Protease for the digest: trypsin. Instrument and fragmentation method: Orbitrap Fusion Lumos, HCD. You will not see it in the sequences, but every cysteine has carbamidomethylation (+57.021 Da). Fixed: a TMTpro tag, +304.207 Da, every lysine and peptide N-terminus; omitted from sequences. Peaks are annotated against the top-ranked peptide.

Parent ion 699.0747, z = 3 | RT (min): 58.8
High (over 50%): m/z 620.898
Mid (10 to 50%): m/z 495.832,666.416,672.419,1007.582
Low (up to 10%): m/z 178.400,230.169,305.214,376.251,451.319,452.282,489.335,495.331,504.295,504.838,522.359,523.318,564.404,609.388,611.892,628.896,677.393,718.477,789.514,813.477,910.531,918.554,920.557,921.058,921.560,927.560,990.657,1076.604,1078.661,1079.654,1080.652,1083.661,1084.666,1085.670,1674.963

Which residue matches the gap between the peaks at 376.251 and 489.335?
With a residue mass of 113.084, leucine or isoleucine (L/I) matches the gap of 113.084.

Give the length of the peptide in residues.
The peptide is 11 residues long.

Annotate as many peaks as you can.
y1 = 451.319, y2 = 522.359, y3 = 609.388, y5 = 813.477, y6 = 910.531, y7 = 1007.582, y7^2 = 504.295, b1 = 376.251, b2 = 489.335, y8-98 = 1076.604, b4-98 = 990.657, b4-98^2 = 495.832, p-98^3 = 666.416, whole tag = 305.214

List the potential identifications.
- AIKS[Phospho]PPGFSAK (99%)

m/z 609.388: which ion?
The peak at m/z 609.388 is the ion y3, which here means the last 3 residues (SAK), charge 1+.

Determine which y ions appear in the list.
y1, y2, y3, y5, y6 and y7.